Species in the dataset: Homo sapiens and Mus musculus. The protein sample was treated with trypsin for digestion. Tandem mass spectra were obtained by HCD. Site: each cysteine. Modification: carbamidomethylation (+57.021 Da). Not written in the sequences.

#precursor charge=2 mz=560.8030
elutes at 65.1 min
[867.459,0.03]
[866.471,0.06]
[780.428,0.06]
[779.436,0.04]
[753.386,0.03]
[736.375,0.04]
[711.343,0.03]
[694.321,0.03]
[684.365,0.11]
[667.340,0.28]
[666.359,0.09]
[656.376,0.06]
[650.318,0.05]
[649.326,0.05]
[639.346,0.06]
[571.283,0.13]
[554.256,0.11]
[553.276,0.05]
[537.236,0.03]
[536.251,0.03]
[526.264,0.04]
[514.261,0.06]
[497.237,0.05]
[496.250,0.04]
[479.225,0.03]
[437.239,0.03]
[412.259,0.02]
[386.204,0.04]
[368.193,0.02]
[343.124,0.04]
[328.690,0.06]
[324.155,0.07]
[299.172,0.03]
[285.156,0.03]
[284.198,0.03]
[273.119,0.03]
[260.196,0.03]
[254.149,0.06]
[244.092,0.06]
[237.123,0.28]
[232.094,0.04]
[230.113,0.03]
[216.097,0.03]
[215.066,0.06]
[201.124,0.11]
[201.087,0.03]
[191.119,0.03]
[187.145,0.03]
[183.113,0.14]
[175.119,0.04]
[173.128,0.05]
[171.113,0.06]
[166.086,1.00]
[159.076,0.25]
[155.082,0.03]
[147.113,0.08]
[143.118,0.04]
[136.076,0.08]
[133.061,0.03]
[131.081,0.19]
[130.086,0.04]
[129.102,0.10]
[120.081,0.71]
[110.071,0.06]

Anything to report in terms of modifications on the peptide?
No, none to report.

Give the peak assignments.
[(166.09, "y1"), (120.08, "Imm-F"), (237.12, "y2"), (667.34, "b7-NH3"), (159.08, "internal SA"), (131.08, "internal SA-CO"), (183.11, "internal IS-H2O"), (571.28, "b6"), (684.37, "b7"), (201.12, "internal IS"), (554.26, "b6-NH3"), (666.36, "b7-H2O"), (324.16, "y3"), (780.43, "b8-NH3"), (866.47, "b9-H2O"), (514.26, "b5"), (171.11, "b2"), (656.38, "a7"), (553.28, "b6-H2O"), (173.13, "internal IS-CO"), (497.24, "b5-NH3"), (143.12, "a2"), (386.20, "b4"), (496.25, "b5-H2O"), (779.44, "b8-H2O"), (285.16, "b3"), (284.20, "internal GII"), (867.46, "b9-NH3"), (230.11, "internal TQ"), (216.10, "internal NT"), (299.17, "internal QGI"), (273.12, "internal GNT"), (437.24, "y4"), (368.19, "b4-H2O")]

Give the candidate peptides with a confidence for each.
1. LGNTQGIISAF (prob. 99%)